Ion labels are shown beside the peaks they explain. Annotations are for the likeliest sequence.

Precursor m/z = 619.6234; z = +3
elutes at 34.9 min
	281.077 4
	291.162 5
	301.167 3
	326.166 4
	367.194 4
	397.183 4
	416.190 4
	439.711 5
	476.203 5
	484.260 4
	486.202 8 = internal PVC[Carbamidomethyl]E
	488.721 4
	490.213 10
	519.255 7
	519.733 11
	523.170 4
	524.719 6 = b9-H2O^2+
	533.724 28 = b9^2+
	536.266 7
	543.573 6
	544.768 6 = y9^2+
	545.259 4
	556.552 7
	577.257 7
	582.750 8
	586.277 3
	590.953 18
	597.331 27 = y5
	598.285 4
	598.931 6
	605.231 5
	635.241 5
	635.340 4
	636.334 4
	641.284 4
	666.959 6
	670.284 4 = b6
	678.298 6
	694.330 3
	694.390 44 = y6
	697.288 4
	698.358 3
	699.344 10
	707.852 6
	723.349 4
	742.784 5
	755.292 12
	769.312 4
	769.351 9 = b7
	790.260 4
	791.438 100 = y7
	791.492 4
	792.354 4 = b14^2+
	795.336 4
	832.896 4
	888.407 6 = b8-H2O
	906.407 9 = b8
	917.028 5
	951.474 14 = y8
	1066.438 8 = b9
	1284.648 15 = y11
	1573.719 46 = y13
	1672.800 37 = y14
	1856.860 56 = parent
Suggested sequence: SPVC[Carbamidomethyl]EPVHC[Carbamidomethyl]PPPPEVR
Match probability: 0.90
Other contenders: none
Elemental formula: C80H125N23O24S2 | Monoisotopic mass: 1855.8709 Da | Mass error: -12.1 ppm | Intensity explained: 63% | Neutral mass: 1855.848 Da | Order not shown by the fragments: S1-P2, C4-E5, P12-E14, V15-R16

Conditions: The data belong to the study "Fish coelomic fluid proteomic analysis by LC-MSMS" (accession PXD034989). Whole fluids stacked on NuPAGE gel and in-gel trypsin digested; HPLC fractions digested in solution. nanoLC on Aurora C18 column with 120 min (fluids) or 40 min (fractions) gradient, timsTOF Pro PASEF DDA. The protease used was trypsin. Instrument = timsTOF Pro.